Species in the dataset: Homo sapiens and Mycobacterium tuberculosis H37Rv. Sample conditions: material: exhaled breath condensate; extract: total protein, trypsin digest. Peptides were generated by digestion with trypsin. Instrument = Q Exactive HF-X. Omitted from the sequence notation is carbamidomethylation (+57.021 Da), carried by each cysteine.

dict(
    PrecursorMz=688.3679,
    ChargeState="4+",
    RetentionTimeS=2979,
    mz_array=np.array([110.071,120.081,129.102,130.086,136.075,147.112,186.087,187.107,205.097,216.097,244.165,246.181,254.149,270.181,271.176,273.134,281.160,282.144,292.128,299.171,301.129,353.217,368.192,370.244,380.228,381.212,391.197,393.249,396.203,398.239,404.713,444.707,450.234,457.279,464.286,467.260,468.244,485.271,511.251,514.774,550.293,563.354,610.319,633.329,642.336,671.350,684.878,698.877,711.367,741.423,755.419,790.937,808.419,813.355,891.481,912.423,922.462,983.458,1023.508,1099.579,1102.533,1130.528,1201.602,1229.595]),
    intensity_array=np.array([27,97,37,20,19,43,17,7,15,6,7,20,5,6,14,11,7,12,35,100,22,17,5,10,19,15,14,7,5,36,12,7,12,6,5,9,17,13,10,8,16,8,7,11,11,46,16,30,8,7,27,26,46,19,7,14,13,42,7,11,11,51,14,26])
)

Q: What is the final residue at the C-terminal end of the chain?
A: Lysine (K)

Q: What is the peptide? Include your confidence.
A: HYIGGLLHHAPSLLAFTNPTVNSYK (prob. 99%)

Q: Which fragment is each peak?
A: 147.112 [y1] | 511.251 [y4] | 610.319 [y5] | 711.367 [y6] | 808.419 [y7] | 404.713 [y7^2+] | 922.462 [y8] | 1023.508 [y9] | 301.129 [b2] | 891.481 [b8] | 514.774 [b9^2+] | 1099.579 [b10] | 550.293 [b10^2+] | 642.336 [b12^2+] | 698.877 [b13^2+] | 755.419 [b14^2+] | 790.937 [b15^2+] | 129.102 [y1-H2O] | 130.086 [y1-NH3] | 396.203 [b3-H2O] | 633.329 [b12-H2O^2+] | 273.134 [a2] | 216.097 [internal-TN] | 391.197 [internal-YIGG] | 110.071 [immonium H] | 120.081 [immonium F] | 136.075 [immonium Y]

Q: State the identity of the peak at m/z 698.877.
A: mz=698.877; ion=b13^2+; description=the first 13 residues (HYIGGLLHHAPSL), charge 2+

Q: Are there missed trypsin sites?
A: No site was missed.

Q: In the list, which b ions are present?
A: b2, b8, b9, b10, b12, b13, b14 and b15.